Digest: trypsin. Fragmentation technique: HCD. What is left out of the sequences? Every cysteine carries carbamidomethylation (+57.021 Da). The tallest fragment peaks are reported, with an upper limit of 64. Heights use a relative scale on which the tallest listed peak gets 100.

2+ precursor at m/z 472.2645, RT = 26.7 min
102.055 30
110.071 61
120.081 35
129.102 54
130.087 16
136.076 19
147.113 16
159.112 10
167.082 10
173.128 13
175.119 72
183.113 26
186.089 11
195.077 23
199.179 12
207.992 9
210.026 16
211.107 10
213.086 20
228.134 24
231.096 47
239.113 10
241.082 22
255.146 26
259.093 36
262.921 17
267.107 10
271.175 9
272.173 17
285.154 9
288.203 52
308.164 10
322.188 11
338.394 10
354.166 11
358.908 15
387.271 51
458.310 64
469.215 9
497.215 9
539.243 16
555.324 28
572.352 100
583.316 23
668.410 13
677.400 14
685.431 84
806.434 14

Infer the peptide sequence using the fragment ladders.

In neutral form, the 2+ precursor at m/z 472.2645 has a mass of 942.514 Da.

y series from the C-terminal end, starting value H2O + H+ (19.018):
y1 175.119: +156.101 = R
y2 288.203: +113.084 = L/I
y3 387.271: +99.068 = V
y4 458.310: +71.039 = A
y5 572.352: +114.042 = N
y6 685.431: +113.079 = L/I
Intact peptide (MH+) less the final y ion: 258.09 = maybe E + E

From these steps alone: <gap 258.09>LNAVLR. L stands for leucine or isoleucine, which have the same mass.

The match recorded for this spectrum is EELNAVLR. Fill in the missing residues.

258.09: EE, 258.085 by calculation
Peptide mass: 942.513 Da (calculated).

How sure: 99%
Peak identities:
572.352 → y5+
685.431 → y6+
175.119 → y1+
458.310 → y4+
288.203 → y2+
387.271 → y3+
231.096 → a2+
259.093 → b2+
102.055 → a1+
555.324 → y5-NH3+
228.134 → internal LN
241.082 → b2-H2O+
539.243 → b5-H2O+
668.410 → y6-NH3+
354.166 → b3-H2O+
186.089 → internal NA
271.175 → y2-NH3+
285.154 → internal NAV